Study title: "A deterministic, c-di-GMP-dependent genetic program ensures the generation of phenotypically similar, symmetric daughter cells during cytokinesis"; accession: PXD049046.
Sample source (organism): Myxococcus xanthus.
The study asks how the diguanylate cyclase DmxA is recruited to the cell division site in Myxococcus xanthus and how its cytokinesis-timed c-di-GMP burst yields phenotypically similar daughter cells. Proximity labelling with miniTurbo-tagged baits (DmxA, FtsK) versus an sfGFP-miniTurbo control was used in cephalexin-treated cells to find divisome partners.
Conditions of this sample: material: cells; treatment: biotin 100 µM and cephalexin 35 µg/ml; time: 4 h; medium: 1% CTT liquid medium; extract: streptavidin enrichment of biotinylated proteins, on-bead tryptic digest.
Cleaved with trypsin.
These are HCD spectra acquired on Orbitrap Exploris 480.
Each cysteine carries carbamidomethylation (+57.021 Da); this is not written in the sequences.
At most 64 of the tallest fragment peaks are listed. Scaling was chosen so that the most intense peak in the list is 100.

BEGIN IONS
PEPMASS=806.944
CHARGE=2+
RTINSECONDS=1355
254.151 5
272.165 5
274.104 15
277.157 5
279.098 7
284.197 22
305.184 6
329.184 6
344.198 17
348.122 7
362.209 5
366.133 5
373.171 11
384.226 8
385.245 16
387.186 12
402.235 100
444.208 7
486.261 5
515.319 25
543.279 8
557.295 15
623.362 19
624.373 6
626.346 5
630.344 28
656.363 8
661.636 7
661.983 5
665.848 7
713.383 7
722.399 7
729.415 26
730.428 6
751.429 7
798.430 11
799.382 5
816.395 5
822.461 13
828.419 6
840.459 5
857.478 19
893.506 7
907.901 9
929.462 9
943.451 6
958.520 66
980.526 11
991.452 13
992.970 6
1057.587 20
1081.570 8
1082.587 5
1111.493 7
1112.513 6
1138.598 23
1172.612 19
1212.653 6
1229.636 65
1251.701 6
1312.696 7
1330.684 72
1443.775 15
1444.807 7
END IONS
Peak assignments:
623.362  y5+
751.429  y6+
822.461  y7+
893.506  y8+
980.526  y9+
1081.570  y10+
1138.598  y11+
1251.701  y12+
626.346  y12++
362.209  b3+
344.198  b3-H2O+
798.430  p-NH3++
Putative peptide: LTFLGTSAAQPTLHR
Certainty: 90%
Modified residues: none; Molecular formula: C72H117N21O21; Calculated mass: 1611.8733 Da; Backbone bonds with an ion: 8 of 14; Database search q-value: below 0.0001; From protein: Ribonuclease Z (rnz, Q1DEJ2); Organism: Myxococcus xanthus; Precursor neutral mass: 1611.873 Da; Order not shown by the fragments: L1-F3, P11-R15